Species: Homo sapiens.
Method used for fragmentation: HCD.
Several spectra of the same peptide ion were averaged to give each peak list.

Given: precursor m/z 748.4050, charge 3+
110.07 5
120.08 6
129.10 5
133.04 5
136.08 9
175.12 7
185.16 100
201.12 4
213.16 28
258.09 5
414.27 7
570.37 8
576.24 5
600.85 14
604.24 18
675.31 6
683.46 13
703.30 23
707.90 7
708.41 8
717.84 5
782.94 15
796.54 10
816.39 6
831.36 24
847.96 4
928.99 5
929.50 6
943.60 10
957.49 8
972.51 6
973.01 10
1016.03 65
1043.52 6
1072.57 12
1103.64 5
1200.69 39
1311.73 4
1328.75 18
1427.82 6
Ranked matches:
- VISSYEHVQPC[Carbamidomethyl]FIIRPAKV | high
Mods: carbamidomethylation on C11; Elemental formula: C103H163N27O27S; Theoretical neutral mass: 2242.1932 Da; Cleavages seen: 14 of 18; Residues the ladder does not order: Y5-E6, P16-V19
Identified fragments:
414.27,y4
570.37,y5
683.46,y6
796.54,y7
943.60,y8
1103.64,y9
1200.69,y10
600.85,y10^2+
1328.75,y11
1427.82,y12
782.94,y13^2+
928.99,y15^2+
972.51,y16^2+
1016.03,y17^2+
1072.57,y18^2+
213.16,b2
816.39,b7
1043.52,b9
1311.73,y11-17
185.16,a2
201.12,int IS
258.09,int PC[Carbamidomethyl]
110.07,imm(H)
120.08,imm(F)
133.04,imm(C(cam))
136.08,imm(Y)
929.50,y15^2+ M+1
973.01,y16^2+ M+1